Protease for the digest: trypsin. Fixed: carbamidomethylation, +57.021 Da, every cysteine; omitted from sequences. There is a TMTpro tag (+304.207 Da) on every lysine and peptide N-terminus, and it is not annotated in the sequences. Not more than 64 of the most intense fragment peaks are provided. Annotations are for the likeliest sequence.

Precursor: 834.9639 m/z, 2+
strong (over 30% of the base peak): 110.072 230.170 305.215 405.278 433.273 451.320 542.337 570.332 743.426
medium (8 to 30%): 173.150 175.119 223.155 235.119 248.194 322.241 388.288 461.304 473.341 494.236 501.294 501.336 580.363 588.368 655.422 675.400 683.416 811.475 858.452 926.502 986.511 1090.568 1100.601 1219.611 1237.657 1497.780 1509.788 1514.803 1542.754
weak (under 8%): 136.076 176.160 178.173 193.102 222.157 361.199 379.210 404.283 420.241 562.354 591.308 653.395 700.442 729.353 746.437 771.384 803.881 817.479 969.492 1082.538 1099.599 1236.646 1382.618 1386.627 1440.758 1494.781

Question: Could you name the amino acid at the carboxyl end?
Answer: Lysine [K].

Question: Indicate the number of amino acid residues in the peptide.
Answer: A total of 8 residues.

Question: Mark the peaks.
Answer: immonium H 110.072, immonium Y 136.076, intact tag 305.215, int. HLQ 379.210, a1 405.278, b1 433.273, y1 451.320, int. HLQD 494.236, a2 542.337, y2-H2O 562.354, b2 570.332, y2 580.363, a3 655.422, b3 683.416, y3 743.426, b4 811.475, y4 858.452, b5 926.502, y5-NH3 969.492, y5 986.511, y6 1099.599, y7 1236.646

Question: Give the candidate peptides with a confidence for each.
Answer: QHLQDYEK 0.99

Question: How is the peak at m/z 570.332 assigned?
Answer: m/z 570.332 is assigned as b2, that is, the first 2 residues (QH), charge 1+.

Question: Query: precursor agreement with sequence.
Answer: From the calculated m/z, 834.9637, an error of +0.3 ppm follows.

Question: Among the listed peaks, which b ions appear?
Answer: b1, b2, b3, b4 and b5.

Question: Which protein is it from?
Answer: Protein phosphatase 1L (PPM1L, Q5SGD2), residues 149 to 156.